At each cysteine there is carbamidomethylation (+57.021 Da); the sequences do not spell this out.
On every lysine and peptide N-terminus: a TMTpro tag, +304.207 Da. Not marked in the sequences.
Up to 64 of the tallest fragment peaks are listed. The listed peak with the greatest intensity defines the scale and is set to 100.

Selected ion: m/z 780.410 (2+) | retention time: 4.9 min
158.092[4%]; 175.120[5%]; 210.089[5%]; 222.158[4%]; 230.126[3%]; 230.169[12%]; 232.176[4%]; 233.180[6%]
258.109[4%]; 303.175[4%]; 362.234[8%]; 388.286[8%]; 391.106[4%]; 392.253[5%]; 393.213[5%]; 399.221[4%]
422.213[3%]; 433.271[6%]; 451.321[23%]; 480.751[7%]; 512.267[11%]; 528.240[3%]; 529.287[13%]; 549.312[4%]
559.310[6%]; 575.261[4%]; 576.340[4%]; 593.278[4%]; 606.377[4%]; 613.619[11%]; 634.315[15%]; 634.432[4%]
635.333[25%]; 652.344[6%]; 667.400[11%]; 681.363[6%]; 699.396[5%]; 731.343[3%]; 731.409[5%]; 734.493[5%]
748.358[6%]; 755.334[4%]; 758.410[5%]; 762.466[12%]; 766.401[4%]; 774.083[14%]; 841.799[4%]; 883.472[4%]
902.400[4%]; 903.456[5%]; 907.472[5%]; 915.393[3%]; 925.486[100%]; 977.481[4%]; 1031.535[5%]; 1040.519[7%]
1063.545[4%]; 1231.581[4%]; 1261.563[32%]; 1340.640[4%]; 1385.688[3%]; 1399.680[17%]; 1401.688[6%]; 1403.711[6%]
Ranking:
1) GASDPEVAPWAR (99%)
Modifications: only the fixed ones
Formula: C63[13C]7H107N17[15N]2O21
Calculated monoisotopic mass: 1558.8064 Da
Matched intensity: 37%
Cleavages seen: 7 of 11
From protein: Mitochondrial carrier homolog 1 (MTCH1, Q9NZJ7)
Species: Homo sapiens
Peak labels: 175.120 -> y(1) | 529.287 -> y(4) | 699.396 -> y(6) | 925.486 -> y(8) | 1040.519 -> y(9) | 362.234 -> b(1) | 433.271 -> b(2) | 635.333 -> b(4) | 1031.535 -> b(8) | 1385.688 -> b(11) | 158.092 -> y(1)-NH3 | 512.267 -> y(4)-NH3 | 907.472 -> y(8)-H2O

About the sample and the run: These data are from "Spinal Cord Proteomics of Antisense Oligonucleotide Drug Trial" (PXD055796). Material from Homo sapiens was analysed. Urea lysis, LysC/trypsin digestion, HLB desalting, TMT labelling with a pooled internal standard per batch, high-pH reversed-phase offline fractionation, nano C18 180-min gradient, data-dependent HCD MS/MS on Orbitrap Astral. Conditions of this sample: run type: fraction series; material: spinal cord tissue; extract: high-pH reversed-phase peptide fraction; fraction: 56. Protease for the digest: trypsin. Mass spectrometer Orbitrap Astral, fragmentation HCD.